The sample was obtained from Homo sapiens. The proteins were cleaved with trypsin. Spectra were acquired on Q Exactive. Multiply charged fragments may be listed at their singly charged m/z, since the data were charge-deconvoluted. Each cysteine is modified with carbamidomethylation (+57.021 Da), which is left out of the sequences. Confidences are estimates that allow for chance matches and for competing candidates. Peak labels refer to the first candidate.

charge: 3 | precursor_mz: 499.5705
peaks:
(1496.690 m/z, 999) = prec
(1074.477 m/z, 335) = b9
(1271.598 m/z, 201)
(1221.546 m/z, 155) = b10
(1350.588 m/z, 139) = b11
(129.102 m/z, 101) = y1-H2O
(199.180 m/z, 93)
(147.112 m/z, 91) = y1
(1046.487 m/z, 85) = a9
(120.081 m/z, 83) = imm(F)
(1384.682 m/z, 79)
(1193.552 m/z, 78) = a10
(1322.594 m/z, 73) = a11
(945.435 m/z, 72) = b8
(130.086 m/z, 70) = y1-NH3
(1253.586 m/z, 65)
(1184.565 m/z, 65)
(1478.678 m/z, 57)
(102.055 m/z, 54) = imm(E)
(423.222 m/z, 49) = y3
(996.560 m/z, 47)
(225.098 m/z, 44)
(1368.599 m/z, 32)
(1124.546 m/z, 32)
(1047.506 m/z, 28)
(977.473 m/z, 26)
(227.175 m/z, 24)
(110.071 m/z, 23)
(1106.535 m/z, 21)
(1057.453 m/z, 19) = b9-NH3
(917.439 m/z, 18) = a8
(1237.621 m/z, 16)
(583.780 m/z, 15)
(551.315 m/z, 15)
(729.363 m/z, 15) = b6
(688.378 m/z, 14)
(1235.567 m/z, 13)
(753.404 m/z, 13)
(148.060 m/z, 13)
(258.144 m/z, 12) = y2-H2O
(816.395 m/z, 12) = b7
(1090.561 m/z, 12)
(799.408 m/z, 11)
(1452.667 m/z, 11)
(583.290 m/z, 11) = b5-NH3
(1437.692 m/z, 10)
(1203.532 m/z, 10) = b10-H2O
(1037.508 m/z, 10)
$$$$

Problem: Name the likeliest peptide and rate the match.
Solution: RRGETESEEFEK
Match probability: 99%
Not ruled out: -

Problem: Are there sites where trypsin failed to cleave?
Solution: 2, on the C-terminal side of R1 and R2.

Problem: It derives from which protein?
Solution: Caldesmon (CALD1, Q05682), residues 542 to 553.

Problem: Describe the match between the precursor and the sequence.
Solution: theoretical_mz=499.5707; error=-0.4 ppm.